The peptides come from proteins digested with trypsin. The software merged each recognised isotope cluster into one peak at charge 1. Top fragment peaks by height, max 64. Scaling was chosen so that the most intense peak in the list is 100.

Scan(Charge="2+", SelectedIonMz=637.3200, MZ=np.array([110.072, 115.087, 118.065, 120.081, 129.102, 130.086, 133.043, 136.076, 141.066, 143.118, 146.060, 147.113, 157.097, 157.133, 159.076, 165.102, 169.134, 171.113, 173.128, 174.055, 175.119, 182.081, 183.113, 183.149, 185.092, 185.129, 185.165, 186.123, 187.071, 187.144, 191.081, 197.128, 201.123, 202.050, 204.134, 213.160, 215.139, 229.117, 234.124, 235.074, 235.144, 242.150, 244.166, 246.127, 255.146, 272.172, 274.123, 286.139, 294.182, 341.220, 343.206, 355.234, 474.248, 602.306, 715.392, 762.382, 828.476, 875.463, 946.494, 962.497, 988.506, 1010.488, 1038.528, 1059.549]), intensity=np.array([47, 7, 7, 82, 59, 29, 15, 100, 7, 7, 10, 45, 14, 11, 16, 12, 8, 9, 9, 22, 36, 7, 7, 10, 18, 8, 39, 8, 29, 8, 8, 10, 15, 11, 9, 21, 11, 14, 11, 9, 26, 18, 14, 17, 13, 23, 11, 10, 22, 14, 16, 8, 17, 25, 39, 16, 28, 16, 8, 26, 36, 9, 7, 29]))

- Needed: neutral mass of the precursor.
  1272.625 Da, calculated as (m/z − 1.00728) × 2.

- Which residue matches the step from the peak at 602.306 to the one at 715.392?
  The match is leucine or isoleucine (L/I): gap 113.086, residue mass 113.084.

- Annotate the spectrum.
  - 175.12: y1 +R
- 272.17: y2 +P
- 343.21: y3 +A
- 474.25: y4 +M
- 602.31: y5 +Q
- 715.39: y6 +L
- 828.48: y7 +L
- 988.51: y8 +C(+57.02)
- 187.07: b2 +GE
- 286.14: b3 +V
- 255.15: y2-17
- 159.08: a2
- 355.23: internal-LLQ
- 133.04: imm C(cam)

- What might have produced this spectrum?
  GEVC(+57.02)LLQMAPR
Confidence: firm, 99%

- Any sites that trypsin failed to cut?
  Zero missed sites.

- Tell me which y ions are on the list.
  y1, y2, y3, y4, y5, y6, y7 and y8.

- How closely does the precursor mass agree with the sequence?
  Since the calculated m/z is 637.3232, the error works out to -5.0 ppm.

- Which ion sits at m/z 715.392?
  The signal at m/z 715.392 corresponds to y6, namely the last 6 residues (LQMAPR), charge 1+.